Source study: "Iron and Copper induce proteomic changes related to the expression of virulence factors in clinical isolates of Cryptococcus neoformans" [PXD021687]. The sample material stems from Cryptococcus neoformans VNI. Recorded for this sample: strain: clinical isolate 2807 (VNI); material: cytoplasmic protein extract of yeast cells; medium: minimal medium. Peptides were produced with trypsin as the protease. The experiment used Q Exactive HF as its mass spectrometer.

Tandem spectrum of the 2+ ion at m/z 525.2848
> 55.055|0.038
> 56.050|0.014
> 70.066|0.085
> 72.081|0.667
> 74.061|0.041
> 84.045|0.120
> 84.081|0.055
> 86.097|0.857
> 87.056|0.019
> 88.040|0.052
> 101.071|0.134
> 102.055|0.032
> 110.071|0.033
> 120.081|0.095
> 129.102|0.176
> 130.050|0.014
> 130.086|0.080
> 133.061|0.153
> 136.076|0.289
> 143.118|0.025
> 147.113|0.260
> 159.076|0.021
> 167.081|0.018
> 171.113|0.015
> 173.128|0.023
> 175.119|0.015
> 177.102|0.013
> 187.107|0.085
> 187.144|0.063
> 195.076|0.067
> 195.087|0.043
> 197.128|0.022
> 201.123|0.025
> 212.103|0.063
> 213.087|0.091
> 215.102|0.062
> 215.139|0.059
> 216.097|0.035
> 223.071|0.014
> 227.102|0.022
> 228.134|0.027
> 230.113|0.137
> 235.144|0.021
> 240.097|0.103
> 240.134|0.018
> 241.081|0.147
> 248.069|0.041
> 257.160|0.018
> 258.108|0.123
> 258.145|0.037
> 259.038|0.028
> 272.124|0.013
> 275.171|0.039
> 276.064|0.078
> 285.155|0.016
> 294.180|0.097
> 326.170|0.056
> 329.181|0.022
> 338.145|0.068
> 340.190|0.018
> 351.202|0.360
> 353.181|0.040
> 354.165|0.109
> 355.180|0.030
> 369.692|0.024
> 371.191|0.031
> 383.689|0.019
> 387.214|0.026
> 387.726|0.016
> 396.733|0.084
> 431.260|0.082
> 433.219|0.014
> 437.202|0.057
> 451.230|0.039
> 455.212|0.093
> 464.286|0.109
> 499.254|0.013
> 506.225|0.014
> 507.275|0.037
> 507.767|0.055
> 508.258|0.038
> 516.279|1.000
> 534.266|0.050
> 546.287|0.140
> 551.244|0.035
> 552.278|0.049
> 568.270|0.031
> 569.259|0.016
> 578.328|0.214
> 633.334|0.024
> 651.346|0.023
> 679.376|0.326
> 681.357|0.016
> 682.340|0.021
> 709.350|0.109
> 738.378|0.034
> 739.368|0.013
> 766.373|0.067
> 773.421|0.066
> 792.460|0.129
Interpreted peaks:
516.279 precursor-H2O^2+
86.097 immonium L/I
351.202 y3
679.376 y6
147.113 y1
578.328 y5
129.102 y1-H2O
241.081 b2-NH3
230.113 a2
101.071 a1
792.460 y7
258.108 b2
84.045 immonium E-H2O
464.286 y4
354.165 b3-NH3
240.097 b2-H2O
294.180 y2
120.081 immonium F
455.212 b4-NH3
396.733 y7^2+
130.086 y1-NH3
187.144 internal-LT-CO
215.139 internal-LT
84.081 immonium K-NH3
74.061 immonium T
353.181 b3-H2O
216.097 internal-TN
738.378 b7-H2O
102.055 immonium E
568.270 b5-H2O
371.191 b3
228.134 internal-NI
143.118 internal-IG-CO
197.128 internal-LT-H2O
329.181 internal-LTN
682.340 b6-NH3
87.056 immonium N
340.190 y6^2+
285.155 internal-NIG
569.259 b5-NH3
681.357 b6-H2O
387.726 y7-H2O^2+
171.113 internal-IG
Peptide: QELTNIGFK (99%)
Elemental formula: C47H76N12O15; From protein: UDP-glucose 6-dehydrogenase (CNAG_04969, J9VR87); Location: 450-458; Precursor neutral mass: 1048.555 Da; Order taken from the database: Q1-E2